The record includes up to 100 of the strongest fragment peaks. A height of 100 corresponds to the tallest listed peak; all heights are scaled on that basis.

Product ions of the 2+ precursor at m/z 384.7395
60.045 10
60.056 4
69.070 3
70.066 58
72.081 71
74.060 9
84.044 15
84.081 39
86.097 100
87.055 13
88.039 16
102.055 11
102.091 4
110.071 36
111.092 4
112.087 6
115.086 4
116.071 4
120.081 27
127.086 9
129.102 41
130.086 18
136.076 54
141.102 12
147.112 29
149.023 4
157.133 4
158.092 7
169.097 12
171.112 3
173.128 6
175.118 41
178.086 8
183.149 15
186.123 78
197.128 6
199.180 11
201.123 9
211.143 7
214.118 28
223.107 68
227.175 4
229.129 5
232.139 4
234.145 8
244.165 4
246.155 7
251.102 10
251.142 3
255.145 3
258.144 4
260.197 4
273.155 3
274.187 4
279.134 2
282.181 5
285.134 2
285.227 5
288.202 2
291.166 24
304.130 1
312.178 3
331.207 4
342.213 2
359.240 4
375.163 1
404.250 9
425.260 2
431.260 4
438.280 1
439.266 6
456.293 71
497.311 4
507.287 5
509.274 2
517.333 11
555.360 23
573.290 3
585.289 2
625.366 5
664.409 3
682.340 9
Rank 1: NVVPIAR
Match probability: 0.98
Lower-ranked matches: nothing close
PTMs: none
Elemental formula: C34H61N11O9
Monoisotopic mass: 767.4654 Da
Error: -1.2 ppm
Backbone bonds with an ion: 5 of 6
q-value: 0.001
Source protein: 18 kDa Sin3-associated polypeptide (A0A5K4F6Y3)
Taxon: Schistosoma mansoni
Annotated peaks:
- 86.097: imm(L/I)
- 186.123: a2
- 456.293: y4
- 72.081: imm(V)
- 70.066: imm(P)
- 175.118: y1
- 214.118: b2
- 555.360: y5
- 183.149: int PI-28
- 87.055: a1
- 211.143: int PI
- 158.092: y1-17
- 246.155: y2
- 439.266: y4-17
- 197.128: int VP
- 112.087: imm(R-17)
- 229.129: y2-17
- 282.181: int PIA
- 359.240: y3
- 342.213: y3-17
- 438.280: y4-18

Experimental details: The specimen is from Schistosoma mansoni. Recorded for this sample: material: male head; time: adult, 45 days after mouse infection; sex: male. The protein sample was treated with trypsin for digestion.